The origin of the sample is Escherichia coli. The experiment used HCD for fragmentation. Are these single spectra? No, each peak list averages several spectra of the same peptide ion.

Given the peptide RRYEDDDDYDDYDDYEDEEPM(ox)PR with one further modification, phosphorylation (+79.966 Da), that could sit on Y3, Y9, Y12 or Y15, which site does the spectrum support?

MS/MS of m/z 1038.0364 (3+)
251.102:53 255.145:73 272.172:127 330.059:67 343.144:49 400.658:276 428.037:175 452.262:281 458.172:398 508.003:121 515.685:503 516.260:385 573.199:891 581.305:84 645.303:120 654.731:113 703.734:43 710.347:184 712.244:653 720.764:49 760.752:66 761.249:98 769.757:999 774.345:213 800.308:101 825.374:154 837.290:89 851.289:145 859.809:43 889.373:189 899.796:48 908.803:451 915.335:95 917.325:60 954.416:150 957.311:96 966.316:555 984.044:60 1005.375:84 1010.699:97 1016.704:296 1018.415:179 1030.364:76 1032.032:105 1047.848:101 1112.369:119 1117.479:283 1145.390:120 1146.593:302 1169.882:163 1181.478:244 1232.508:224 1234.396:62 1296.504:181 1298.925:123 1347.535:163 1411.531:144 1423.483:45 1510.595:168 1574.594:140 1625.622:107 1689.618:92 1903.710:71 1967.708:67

Modified at Y3: RRY(ph)EDDDDYDDYDDYEDEEPM(ox)PR. Y3, not Y9, is consistent with b6 2+ at 458.172, b7 2+ at 515.685 and b8 2+ at 573.199. When tested against b8 2+ at 573.199, b10 2+ at 712.244 and b11 2+ at 769.757, the placement at Y3 holds and the placement at Y12 does not. Judged by b8 2+ at 573.199, b10 2+ at 712.244 and b11 2+ at 769.757, the fit is to Y3 and not to Y15.

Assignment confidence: 99%
Assignments:
  255.145 y2-NH3
  272.172 y2
  343.144 b4 2+
  400.658 b5 2+
  452.262 y4-CH4SO
  458.172 b6 2+
  515.685 b7 2+
  516.260 y4
  573.199 b8 2+
  581.305 y5-CH4SO
  645.303 y5
  654.731 b9 2+
  703.734 b10-NH3 2+
  710.347 y6-CH4SO
  712.244 b10 2+
  760.752 b11-H2O 2+
  761.249 b11-NH3 2+
  769.757 b11 2+
  774.345 y6
  800.308 b5
  825.374 y7-CH4SO
  851.289 b12 2+
  889.373 y7
  899.796 b13-H2O 2+
  908.803 b13 2+
  915.335 b6
  954.416 y8-CH4SO
  957.311 b14-H2O 2+
  966.316 b14 2+
  1005.375 p-H3PO4 3+
  1016.704 p-CH4SO 3+
  1018.415 y8
  1030.364 b7
  1032.032 p-H2O 3+
  1047.848 b15 2+
  1112.369 b16 2+
  1117.479 y9-CH4SO
  1145.390 b8
  1169.882 b17 2+
  1181.478 y9
  1232.508 y10-CH4SO
  1234.396 b18 2+
  1296.504 y10
  1298.925 b19 2+
  1347.535 y11-CH4SO
  1411.531 y11
  1423.483 b10
  1510.595 y12-CH4SO
  1574.594 y12
  1625.622 y13-CH4SO
  1689.618 y13
  1903.710 y15-CH4SO
  1967.708 y15